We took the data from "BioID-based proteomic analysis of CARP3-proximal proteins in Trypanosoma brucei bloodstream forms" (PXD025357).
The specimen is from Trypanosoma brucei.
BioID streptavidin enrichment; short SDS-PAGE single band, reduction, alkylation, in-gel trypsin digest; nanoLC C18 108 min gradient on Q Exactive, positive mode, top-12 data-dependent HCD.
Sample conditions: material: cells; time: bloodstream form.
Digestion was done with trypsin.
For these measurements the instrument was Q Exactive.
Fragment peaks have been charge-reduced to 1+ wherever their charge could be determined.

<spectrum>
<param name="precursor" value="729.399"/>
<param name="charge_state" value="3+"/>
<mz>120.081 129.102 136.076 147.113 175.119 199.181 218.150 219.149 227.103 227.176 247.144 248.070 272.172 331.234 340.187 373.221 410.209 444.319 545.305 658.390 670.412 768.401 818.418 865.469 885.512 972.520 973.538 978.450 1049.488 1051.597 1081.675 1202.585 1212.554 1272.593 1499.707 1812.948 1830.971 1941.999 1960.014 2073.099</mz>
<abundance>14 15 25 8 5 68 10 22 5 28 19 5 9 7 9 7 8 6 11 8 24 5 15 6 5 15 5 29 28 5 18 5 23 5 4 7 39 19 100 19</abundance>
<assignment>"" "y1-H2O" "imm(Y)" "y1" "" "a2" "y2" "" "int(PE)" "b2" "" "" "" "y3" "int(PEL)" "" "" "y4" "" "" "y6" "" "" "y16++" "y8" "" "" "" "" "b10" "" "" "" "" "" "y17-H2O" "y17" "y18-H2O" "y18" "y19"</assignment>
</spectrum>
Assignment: LLETGRPVQGYSNTPELLAK - 99%
Modified residues: none | Elemental formula: C97H160N26O31 | Theoretical neutral mass: 2185.1743 Da | Protein's organism: Trypanosoma brucei | Neutral mass: 2185.175 Da | Residues the ladder does not order: G5-G10, Y11-S12, N13-T14, P15-E16